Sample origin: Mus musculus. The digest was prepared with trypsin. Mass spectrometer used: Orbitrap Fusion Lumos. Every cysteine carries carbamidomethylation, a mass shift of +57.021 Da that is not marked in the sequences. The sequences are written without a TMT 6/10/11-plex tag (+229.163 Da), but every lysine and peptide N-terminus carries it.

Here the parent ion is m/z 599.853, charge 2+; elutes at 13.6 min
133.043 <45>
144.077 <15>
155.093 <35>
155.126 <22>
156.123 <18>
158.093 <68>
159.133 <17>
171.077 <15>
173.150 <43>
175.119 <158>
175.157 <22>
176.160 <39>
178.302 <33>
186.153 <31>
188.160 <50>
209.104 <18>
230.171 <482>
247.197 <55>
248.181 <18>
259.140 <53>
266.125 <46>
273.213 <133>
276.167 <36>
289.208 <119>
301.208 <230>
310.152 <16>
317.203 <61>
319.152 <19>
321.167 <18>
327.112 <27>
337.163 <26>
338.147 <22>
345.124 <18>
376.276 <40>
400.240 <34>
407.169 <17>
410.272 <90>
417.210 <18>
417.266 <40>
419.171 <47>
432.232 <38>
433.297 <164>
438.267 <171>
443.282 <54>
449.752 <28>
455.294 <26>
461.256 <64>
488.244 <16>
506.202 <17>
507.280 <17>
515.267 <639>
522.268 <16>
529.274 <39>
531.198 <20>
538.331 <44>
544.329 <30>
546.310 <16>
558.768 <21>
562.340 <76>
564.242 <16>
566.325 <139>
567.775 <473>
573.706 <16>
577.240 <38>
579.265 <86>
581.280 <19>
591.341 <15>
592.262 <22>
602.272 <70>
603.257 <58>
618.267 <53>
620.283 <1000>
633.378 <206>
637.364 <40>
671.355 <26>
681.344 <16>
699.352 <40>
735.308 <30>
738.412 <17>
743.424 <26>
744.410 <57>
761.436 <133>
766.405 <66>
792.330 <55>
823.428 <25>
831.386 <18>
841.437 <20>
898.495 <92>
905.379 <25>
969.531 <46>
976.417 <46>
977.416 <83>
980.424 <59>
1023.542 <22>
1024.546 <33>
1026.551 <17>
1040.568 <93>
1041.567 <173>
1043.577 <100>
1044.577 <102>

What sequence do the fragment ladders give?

The precursor ion (m/z 599.853, charge 2+) has a neutral mass of 1197.691 Da.

The y-ion series, read from the C-terminus, with a start of 19.018 (water plus a proton):
y1 376.276: +357.258 = K(+229.16)
y2 433.297: +57.021 = G
y3 562.340: +129.043 = E
y4 633.378: +71.038 = A
y5 761.436: +128.058 = Q
y6 898.495: +137.059 = H
Gap from the last y ion to MH+: 300.20 = A with the terminal +229.16

With a proton (1.007) as the starting point, the b ladder from the N-terminus reads:
b1 301.208: +300.201 = A with the terminal +229.16
b2 438.267: +137.059 = H
b3 566.325: +128.058 = Q
b4 637.364: +71.039 = A
b5 766.405: +129.041 = E
b6 823.428: +57.023 = G
Last b ion to whole peptide (MH+, less water): 357.26 = K(+229.16)

The matching sequence is AHQAEGK, which has a calculated mass of 1197.687 Da.

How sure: 0.99
Fragment ions: 376.276 is y1+; 433.297 is y2+; 562.340 is y3+; 633.378 is y4+; 761.436 is y5+; 898.495 is y6+; 449.752 is y6++; 301.208 is b1+; 438.267 is b2+; 566.325 is b3+; 637.364 is b4+; 766.405 is b5+; 823.428 is b6+; 544.329 is y3-H2O+; 743.424 is y5-H2O+; 744.410 is y5-NH3+; 273.213 is a1+; 410.272 is a2+; 538.331 is a3+; 738.412 is a5+; 591.341 is precursor-NH3++; 337.163 is internal-HQA; 230.171 is whole tag